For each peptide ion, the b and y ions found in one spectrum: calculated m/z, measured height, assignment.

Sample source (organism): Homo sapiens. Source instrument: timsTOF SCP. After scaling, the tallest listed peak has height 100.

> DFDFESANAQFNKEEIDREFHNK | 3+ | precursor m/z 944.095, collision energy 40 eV
1089.022;44 [y18++], 1009.988;57 [y16++], 945.454;100 [y7]
779.884;79 [y12++], 658.815;26 [y10++], 654.241;21 [b5]
525.198;26 [b4], 378.130;69 [b3]

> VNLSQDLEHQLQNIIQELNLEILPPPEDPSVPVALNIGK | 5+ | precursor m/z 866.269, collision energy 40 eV
1632.834;53 [b14], 1277.648;67 [b11], 1036.506;30 [b9]
1002.013;92 [b17++], 873.463;88 [b15++], 871.988;94 [y17++]
815.446;100 [y16++], 811.504;78 [y8], 615.382;79 [y6]
406.255;90 [y8++]

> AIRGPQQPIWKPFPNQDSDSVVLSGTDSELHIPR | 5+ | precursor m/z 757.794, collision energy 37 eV
1211.601;33 [y11], 1124.569;44 [y10], 1088.550;50 [b19++]
1067.548;32 [y9], 987.521;51 [b17++], 764.441;58 [y6]
761.915;76 [y14++], 760.430;81 [b13++], 751.421;53 [b7]
623.362;65 [b6], 606.304;100 [y11++], 522.315;46 [y4]

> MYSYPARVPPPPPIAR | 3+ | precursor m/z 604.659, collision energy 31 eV
1162.571;5 [b10], 1065.519;10 [b9], 968.466;16 [b8]
943.572;7 [y9], 869.397;17 [b7], 844.504;6 [y8]
840.965;50 [y15++], 819.429;10 [b15++], 759.433;100 [y14++]
747.451;33 [y7], 715.917;41 [y13++], 650.398;42 [y6]
634.385;82 [y12++], 630.316;17 [b11++], 581.789;14 [b10++]
553.346;34 [y5], 545.206;7 [b4], 533.263;18 [b9++]
484.737;32 [b8++], 456.293;23 [y4], 435.202;20 [b7++]
422.756;38 [y8++], 382.143;24 [b3], 374.229;21 [y7++]
359.240;9 [y3], 325.703;29 [y6++], 295.111;17 [b2]
277.176;15 [y5++]

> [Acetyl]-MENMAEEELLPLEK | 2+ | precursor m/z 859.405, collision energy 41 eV
1301.666;23 [y11], 1170.625;28 [y10], 1099.588;24 [y9]
1006.349;46 [b8], 970.546;37 [y8], 877.307;50 [b7]
841.503;27 [y7], 748.264;22 [b6], 712.460;36 [y6]
619.221;63 [b5], 599.376;30 [y5], 548.184;55 [b4]
486.292;100 [y4], 417.144;44 [b3], 303.101;53 [b2]

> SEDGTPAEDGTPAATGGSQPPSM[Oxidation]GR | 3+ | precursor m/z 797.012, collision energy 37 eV
1090.495;12 [y11], 1060.406;36 [b11], 989.447;35 [y10]
950.429;34 [y20++], 875.404;33 [y8], 788.372;25 [y7]
787.310;58 [b8], 665.314;67 [y14++], 660.313;71 [y6]
563.261;68 [y5], 545.751;39 [y11++], 490.178;53 [b5]
332.109;38 [b3], 330.660;100 [y6++], 232.140;5 [y2]

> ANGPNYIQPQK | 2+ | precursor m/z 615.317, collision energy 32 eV
890.473;21 [y7], 776.430;100 [y6], 730.352;60 [b7]
613.367;83 [y5], 500.283;54 [y4], 454.204;60 [b5]
372.224;92 [y3]

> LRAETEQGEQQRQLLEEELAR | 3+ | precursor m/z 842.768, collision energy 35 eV
1084.533;76 [b18++], 1014.485;57 [b9], 828.421;96 [b7]
756.910;61 [y12++], 700.362;100 [b6], 617.325;37 [y5]
359.240;51 [y3]

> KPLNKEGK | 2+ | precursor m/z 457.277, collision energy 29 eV
785.452;48 [y7], 767.441;42 [b7], 688.399;62 [y6]
575.315;100 [y5], 339.239;26 [b3]

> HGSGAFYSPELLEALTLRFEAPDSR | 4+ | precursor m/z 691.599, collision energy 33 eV
1259.605;23 [b12], 1146.521;31 [b11], 1104.071;57 [y19++]
1033.437;11 [b10], 979.023;45 [y17++], 865.975;79 [y15++]
809.433;46 [y14++], 807.342;57 [b8], 752.891;38 [y13++]
720.310;13 [b7], 652.852;5 [y11++], 596.309;100 [y10++]
573.764;51 [b11++], 557.247;53 [b6], 489.244;18 [y8++]
474.231;36 [y4], 452.701;60 [b9++], 410.178;55 [b5]
404.175;66 [b8++], 262.151;27 [y2]

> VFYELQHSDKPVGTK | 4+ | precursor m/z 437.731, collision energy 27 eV
831.457;19 [y8], 744.425;34 [y7], 669.854;81 [y12++]
629.398;49 [y6], 502.745;50 [b8++], 501.303;55 [y5]
416.232;100 [y8++], 404.250;27 [y4], 305.182;32 [y3]
247.144;64 [b2]

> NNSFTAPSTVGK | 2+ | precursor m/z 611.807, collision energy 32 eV
1108.563;33 [y11], 994.520;50 [y10], 907.488;46 [y9]
760.420;100 [y8], 659.372;70 [y7], 635.278;26 [b6]
588.335;92 [y6], 564.241;21 [b5], 491.282;34 [y5]
463.194;42 [b4], 404.250;58 [y4], 316.125;83 [b3]
303.203;44 [y3], 229.093;89 [b2]

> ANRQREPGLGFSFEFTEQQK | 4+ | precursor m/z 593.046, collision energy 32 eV
919.453;46 [b16++], 909.431;57 [y7], 795.395;40 [b14++]
780.389;38 [y6], 755.391;83 [b6], 730.873;67 [b13++]
730.856;65 [y12++], 657.339;69 [b12++], 633.320;58 [y5]
613.823;73 [b11++], 540.289;75 [b10++], 532.273;56 [y4]
511.778;100 [b9++], 403.230;59 [y3], 390.698;62 [y6++]